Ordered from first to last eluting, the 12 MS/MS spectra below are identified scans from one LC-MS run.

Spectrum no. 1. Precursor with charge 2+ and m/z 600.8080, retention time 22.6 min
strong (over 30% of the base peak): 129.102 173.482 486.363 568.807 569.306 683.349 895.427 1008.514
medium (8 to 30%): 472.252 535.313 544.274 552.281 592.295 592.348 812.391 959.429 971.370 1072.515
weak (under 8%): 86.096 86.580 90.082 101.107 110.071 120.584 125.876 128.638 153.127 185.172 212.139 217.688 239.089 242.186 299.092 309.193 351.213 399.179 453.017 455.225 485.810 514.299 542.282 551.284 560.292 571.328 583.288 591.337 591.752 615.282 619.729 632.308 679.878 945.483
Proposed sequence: KLM[+15.9949]ENPPREA (almost certain, 99%)
Precursor mass error: +3.8 ppm | Backbone bonds with an ion: 6 of 9
Peak labels:
* 86.096 = imm L/I
* 101.107 = a1
* 242.186 = b2
* 351.213 = int(PPR)
* 455.225 = y4-NH3
* 472.252 = y4
* 552.281 = y5-NH3
* 568.807 = precursor-CH4SO²⁺
* 569.306 = y5
* 592.295 = precursor-NH3²⁺
* 615.282 = b5-NH3
* 632.308 = b5
* 683.349 = y6
* 812.391 = y7
* 895.427 = y8-CH4SO
* 959.429 = y8
* 1008.514 = y9-CH4SO
* 1072.515 = y9

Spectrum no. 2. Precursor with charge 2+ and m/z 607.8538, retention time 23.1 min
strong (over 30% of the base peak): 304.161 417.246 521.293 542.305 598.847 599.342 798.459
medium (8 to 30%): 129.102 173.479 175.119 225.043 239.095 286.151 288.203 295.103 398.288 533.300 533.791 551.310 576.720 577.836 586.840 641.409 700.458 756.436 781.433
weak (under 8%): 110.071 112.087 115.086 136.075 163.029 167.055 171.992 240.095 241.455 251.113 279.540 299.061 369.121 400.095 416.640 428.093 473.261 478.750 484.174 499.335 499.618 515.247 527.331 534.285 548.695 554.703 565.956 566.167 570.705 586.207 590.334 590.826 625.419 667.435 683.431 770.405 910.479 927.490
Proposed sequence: KLRERDERL (almost certain, 99%)
Precursor mass error: +3.2 ppm | Backbone bonds with an ion: 6 of 8
Peak labels:
* 112.087 = imm R-NH3
* 286.151 = int(RE)
* 288.203 = y2
* 398.288 = b3
* 417.246 = y3
* 478.750 = y7-NH3²⁺
* 499.335 = a4
* 515.247 = y4-NH3
* 527.331 = b4
* 533.300 = b8-H2O²⁺
* 533.791 = b8-NH3²⁺
* 542.305 = b8²⁺
* 598.847 = precursor-H2O²⁺
* 599.342 = precursor-NH3²⁺
* 683.431 = b5
* 781.433 = b6-NH3
* 798.459 = b6
* 910.479 = b7-NH3

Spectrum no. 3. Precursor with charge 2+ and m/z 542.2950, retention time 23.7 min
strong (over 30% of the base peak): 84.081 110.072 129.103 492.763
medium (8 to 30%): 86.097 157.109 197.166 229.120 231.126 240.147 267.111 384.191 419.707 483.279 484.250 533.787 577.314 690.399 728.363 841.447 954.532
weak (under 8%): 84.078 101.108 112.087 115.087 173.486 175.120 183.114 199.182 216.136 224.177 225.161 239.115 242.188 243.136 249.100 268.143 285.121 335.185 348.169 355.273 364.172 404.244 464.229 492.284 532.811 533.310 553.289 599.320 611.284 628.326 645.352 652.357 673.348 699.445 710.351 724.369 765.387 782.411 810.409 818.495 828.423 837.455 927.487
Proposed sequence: RQFPGSHRV (highly likely, 90%)
Precursor mass error: +1.9 ppm | Backbone bonds with an ion: 4 of 8
Peak labels:
* 110.072 = imm H
* 112.087 = imm R-NH3
* 268.143 = b2-NH3
* 404.244 = a3
* 533.787 = precursor-NH3²⁺
* 652.357 = y6
* 673.348 = b6
* 782.411 = a7
* 810.409 = b7
* 927.487 = y8
Further peaks fit a co-eluting peptide: KLIESKHEV (2+), giving b2 242.188, b3 355.273, y3 384.191, b6 699.445, y6 728.363, y7 841.447, y8 954.532

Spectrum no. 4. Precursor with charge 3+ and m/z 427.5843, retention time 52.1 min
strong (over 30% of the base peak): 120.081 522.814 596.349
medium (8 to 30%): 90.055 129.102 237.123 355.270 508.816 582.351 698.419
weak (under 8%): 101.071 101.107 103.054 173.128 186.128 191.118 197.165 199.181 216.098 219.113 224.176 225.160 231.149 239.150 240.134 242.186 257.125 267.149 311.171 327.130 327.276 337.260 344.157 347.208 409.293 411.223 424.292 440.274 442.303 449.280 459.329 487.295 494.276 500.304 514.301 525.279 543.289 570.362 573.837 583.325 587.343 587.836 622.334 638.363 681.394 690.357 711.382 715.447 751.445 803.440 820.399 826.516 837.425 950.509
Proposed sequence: KLISQQKAFFA (almost certain, 99%)
Precursor mass error: +1.7 ppm | Backbone bonds with an ion: 9 of 10
Peak labels:
* 90.055 = y1
* 101.071 = imm Q
* 101.107 = a1
* 120.081 = imm F
* 216.098 = int(SQ)
* 219.113 = y2-H2O
* 224.176 = b2-H2O
* 225.160 = b2-NH3
* 237.123 = y2
* 242.186 = b2
* 257.125 = int(QQ)
* 327.276 = a3
* 337.260 = b3-H2O
* 344.157 = int(SQQ)
* 347.208 = int(KAF)
* 355.270 = b3
* 424.292 = b4-H2O
* 440.274 = b8-H2O²⁺
* 442.303 = b4
* 449.280 = b8²⁺
* 494.276 = int(KAFF)
* 514.301 = b9-NH3²⁺
* 522.814 = b9²⁺
* 570.362 = b5
* 583.325 = y5
* 587.343 = b10-H2O²⁺
* 587.836 = b10-NH3²⁺
* 596.349 = b10²⁺
* 681.394 = b6-NH3
* 698.419 = b6
* 711.382 = y6
* 826.516 = b7

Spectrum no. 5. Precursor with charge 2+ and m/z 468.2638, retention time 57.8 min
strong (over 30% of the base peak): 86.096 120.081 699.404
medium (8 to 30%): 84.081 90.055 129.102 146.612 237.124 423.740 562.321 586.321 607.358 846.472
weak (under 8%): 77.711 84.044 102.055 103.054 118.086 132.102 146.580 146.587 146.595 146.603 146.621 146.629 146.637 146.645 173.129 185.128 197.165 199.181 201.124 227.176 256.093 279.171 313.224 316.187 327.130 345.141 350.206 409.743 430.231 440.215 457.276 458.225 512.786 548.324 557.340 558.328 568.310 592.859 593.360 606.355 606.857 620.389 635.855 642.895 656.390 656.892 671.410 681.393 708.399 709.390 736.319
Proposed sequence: KLAGSELFA (almost certain, 99%)
Precursor mass error: +0.7 ppm | Backbone bonds with an ion: 5 of 8
Peak labels:
* 84.044 = imm E-H2O
* 84.081 = imm K-NH3
* 86.096 = imm L/I
* 90.055 = y1
* 102.055 = imm E
* 120.081 = imm F
* 185.128 = int(LA)
* 237.124 = y2
* 313.224 = b3
* 345.141 = int(AGSE)
* 350.206 = y3
* 423.740 = b8²⁺
* 457.276 = b5
* 558.328 = a6
* 568.310 = b6-H2O
* 586.321 = b6
* 671.410 = a7
* 681.393 = b7-H2O
* 699.404 = b7
* 846.472 = b8

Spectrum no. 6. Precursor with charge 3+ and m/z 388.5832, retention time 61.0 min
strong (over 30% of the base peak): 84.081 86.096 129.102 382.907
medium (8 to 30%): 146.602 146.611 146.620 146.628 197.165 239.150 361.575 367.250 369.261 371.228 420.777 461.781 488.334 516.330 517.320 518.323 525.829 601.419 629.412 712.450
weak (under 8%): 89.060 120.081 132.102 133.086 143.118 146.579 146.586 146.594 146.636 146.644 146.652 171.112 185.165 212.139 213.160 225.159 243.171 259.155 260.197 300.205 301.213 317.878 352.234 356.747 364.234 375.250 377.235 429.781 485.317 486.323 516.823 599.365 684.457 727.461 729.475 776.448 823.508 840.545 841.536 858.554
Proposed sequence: KLVRFLM[+15.9949]KL (almost certain, 99%)
Precursor mass error: +1.5 ppm | Backbone bonds with an ion: 4 of 8
Peak labels:
* 84.081 = imm K-NH3
* 86.096 = imm L/I
* 120.081 = imm F
* 132.102 = y1
* 225.159 = b2-NH3
* 243.171 = y2-NH3
* 260.197 = y2
* 367.250 = precursor-CH4SO³⁺
* 369.261 = int(LVR)
* 382.907 = precursor-NH3³⁺
* 429.781 = y7-CH4SO²⁺
* 461.781 = y7²⁺
* 486.323 = y8-CH4SO²⁺
* 516.330 = int(LVRF)
* 516.823 = b8²⁺
* 518.323 = y8²⁺
* 840.545 = b7-CH4SO
* 858.554 = y7-CH4SO

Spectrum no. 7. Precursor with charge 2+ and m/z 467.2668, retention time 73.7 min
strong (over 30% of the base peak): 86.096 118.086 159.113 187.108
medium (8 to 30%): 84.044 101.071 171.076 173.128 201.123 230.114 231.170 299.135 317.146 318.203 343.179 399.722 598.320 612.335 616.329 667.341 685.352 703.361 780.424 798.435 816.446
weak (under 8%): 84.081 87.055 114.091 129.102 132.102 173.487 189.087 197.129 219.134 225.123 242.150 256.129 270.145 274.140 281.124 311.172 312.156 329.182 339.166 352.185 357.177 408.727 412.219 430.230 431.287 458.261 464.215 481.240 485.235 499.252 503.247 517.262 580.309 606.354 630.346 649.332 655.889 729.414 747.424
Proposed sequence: SVSTQLSLV (almost certain, 99%)
Precursor mass error: +1.3 ppm | Backbone bonds with an ion: 6 of 8
Peak labels:
* 84.044 = imm Q-NH3
* 86.096 = imm L/I
* 101.071 = imm Q
* 118.086 = y1
* 159.113 = a2
* 171.076 = int(ST-H2O)
* 173.128 = int(LS-CO)
* 187.108 = b2
* 189.087 = int(ST)
* 201.123 = int(LS)
* 230.114 = int(TQ)
* 231.170 = y2
* 242.150 = int(QL)
* 256.129 = b3-H2O
* 274.140 = b3
* 299.135 = int(STQ-H2O)
* 311.172 = int(QLS-H2O)
* 317.146 = int(STQ)
* 318.203 = y3
* 329.182 = int(QLS)
* 357.177 = b4-H2O
* 430.230 = int(STQL)
* 431.287 = y4
* 458.261 = precursor-H2O²⁺
* 485.235 = b5-H2O
* 503.247 = b5
* 598.320 = b6-H2O
* 616.329 = b6
* 685.352 = b7-H2O
* 703.361 = b7
* 729.414 = y7-H2O
* 747.424 = y7
* 798.435 = b8-H2O
* 816.446 = b8

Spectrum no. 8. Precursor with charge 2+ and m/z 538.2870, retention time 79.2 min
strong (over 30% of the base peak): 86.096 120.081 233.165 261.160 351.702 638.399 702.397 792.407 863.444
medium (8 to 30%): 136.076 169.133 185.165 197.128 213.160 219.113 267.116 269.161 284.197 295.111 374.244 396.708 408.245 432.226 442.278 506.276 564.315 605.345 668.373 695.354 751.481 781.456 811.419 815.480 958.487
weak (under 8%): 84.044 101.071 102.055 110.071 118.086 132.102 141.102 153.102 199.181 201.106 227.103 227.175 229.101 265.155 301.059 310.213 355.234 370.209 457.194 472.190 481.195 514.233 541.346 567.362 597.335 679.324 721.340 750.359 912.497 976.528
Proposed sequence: YMLANLTHL (almost certain, 99%)
Precursor mass error: +5.8 ppm | Backbone bonds with an ion: 7 of 8
Peak labels:
* 86.096 = imm L/I
* 110.071 = imm H
* 132.102 = y1
* 136.076 = imm Y
* 267.116 = a2
* 269.161 = y2
* 295.111 = b2
* 370.209 = y3
* 597.335 = y5
* 668.373 = y6
* 781.456 = y7
* 912.497 = y8
Further peaks fit a co-eluting peptide: VLAPMFERL (2+), giving b2 213.160, b3 284.197, y4 564.315, y5 695.354, y6 792.407, y7 863.444, y8 976.528

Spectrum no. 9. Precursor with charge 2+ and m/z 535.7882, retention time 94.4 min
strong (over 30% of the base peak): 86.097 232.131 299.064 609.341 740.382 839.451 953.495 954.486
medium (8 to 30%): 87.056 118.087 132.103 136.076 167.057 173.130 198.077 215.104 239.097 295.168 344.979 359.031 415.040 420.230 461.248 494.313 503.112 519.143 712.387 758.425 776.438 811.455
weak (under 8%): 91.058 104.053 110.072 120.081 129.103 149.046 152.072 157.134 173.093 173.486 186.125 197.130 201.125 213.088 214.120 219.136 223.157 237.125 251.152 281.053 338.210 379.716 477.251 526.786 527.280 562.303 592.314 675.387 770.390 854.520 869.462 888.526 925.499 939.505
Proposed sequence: [-17.0265]-QLIRDMVNV (almost certain, 99%)
Precursor mass error: +2.6 ppm | Backbone bonds with an ion: 6 of 8
Peak labels:
* 86.097 = imm L/I
* 87.056 = imm N
* 104.053 = imm M
* 118.087 = y1
* 197.130 = a2
* 214.120 = y2-H2O
* 215.104 = y2-NH3
* 232.131 = y2
* 338.210 = b3
* 420.230 = b7²⁺
* 477.251 = b8²⁺
* 494.313 = b4
* 526.786 = precursor-H2O²⁺
* 527.280 = precursor-NH3²⁺
* 592.314 = b5-NH3
* 609.341 = b5
* 712.387 = a6
* 740.382 = b6
* 811.455 = a7
* 839.451 = b7
* 925.499 = a8
* 953.495 = b8

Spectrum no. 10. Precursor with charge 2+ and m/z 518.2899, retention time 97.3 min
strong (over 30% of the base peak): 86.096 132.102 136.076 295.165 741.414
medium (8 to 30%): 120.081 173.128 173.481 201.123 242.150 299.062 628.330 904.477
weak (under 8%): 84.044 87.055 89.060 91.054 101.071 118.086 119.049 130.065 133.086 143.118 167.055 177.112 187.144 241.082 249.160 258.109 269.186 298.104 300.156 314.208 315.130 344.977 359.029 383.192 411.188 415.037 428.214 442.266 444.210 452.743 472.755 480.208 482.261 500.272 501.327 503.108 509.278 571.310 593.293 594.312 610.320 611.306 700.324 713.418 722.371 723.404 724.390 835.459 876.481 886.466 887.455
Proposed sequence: SLLQEGIYL (almost certain, 99%)
Precursor mass error: +0.4 ppm | Backbone bonds with an ion: 7 of 8
Peak labels:
* 84.044 = imm E-H2O
* 86.096 = imm L/I
* 101.071 = imm Q
* 132.102 = y1
* 136.076 = imm Y
* 173.128 = a2
* 201.123 = b2
* 242.150 = int(LQ)
* 258.109 = int(QE)
* 295.165 = y2
* 300.156 = int(EGI)
* 314.208 = b3
* 315.130 = int(QEG)
* 428.214 = int(LQEG)
* 442.266 = b4
* 571.310 = b5
* 594.312 = y5
* 610.320 = b6-H2O
* 611.306 = b6-NH3
* 628.330 = b6
* 713.418 = a7
* 722.371 = y6
* 723.404 = b7-H2O
* 724.390 = b7-NH3
* 741.414 = b7
* 835.459 = y7
* 876.481 = a8
* 886.466 = b8-H2O
* 887.455 = b8-NH3
* 904.477 = b8

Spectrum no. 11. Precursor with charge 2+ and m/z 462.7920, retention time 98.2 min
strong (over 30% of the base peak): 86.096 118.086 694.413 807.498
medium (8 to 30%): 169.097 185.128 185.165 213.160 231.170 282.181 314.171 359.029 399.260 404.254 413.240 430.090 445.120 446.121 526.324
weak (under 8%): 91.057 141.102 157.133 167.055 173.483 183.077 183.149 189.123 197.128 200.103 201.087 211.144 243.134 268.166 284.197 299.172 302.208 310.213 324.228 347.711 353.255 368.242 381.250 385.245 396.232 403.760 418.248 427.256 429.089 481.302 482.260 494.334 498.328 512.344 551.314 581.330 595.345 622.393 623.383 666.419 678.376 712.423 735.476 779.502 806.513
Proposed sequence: VLAELPALV (almost certain, 99%)
Precursor mass error: +0.3 ppm | Backbone bonds with an ion: 7 of 8
Peak labels:
* 86.096 = imm L/I
* 118.086 = y1
* 141.102 = int(PA-CO)
* 157.133 = int(LA-CO)
* 169.097 = int(PA)
* 183.077 = int(AE-H2O)
* 183.149 = int(LP-CO)
* 185.128 = int(LA)
* 185.165 = a2
* 201.087 = int(AE)
* 211.144 = int(LP)
* 213.160 = b2
* 231.170 = y2
* 243.134 = int(EL)
* 282.181 = int(LPA)
* 284.197 = b3
* 302.208 = y3
* 314.171 = int(LAE)
* 381.250 = y4-H2O
* 385.245 = a4
* 399.260 = y4
* 413.240 = b4
* 427.256 = int(LAEL)
* 498.328 = a5
* 512.344 = y5
* 526.324 = b5
* 623.383 = b6
* 666.419 = a7
* 694.413 = b7
* 712.423 = y7
* 779.502 = a8
* 807.498 = b8

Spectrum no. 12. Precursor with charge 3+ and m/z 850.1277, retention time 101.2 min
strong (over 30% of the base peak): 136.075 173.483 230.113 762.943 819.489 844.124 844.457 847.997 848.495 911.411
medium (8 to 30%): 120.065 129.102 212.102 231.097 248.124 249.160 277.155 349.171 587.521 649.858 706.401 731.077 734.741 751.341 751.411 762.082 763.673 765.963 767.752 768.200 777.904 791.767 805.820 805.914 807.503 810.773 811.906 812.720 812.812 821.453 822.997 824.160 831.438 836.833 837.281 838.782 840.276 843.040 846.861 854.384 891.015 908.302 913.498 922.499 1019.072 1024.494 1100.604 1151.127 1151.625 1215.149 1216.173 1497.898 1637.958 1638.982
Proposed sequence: YLTSQLPPLREIILGPSSAYTQT (highly likely, 90%)
Precursor mass error: +1.1 ppm | Backbone bonds with an ion: 10 of 22
Peak labels:
* 120.065 = y1
* 136.075 = imm Y
* 230.113 = y2-H2O
* 231.097 = y2-NH3
* 248.124 = y2
* 249.160 = a2
* 277.155 = b2
* 349.171 = y3
* 649.858 = b11²⁺
* 706.401 = b12²⁺
* 762.943 = b13²⁺
* 819.489 = b14²⁺
* 844.124 = precursor-H2O³⁺
* 844.457 = precursor-NH3³⁺
* 847.997 = b15²⁺
* 848.495 = b15²⁺ iso1
* 854.384 = y8
* 911.411 = y9
* 1019.072 = b19²⁺
* 1024.494 = y10
* 1100.604 = b20²⁺
* 1151.127 = b21²⁺
* 1151.625 = b21²⁺ iso1
* 1215.149 = b22²⁺
* 1637.958 = b14

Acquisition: This sample is of Homo sapiens origin. The sample: run type: fraction series; strain: SK-N-MC expressing HLA-A*02:01; material: cells; health: Ewing sarcoma; treatment: interferon gamma; dose: 100 IU/mL; time: 24 h; extract: HLA class I peptides (bb7.2 immunoprecipitation); fraction: 1. Protease digestion: not performed. Spectra were acquired by HCD fragmentation; the instrument was Orbitrap Fusion.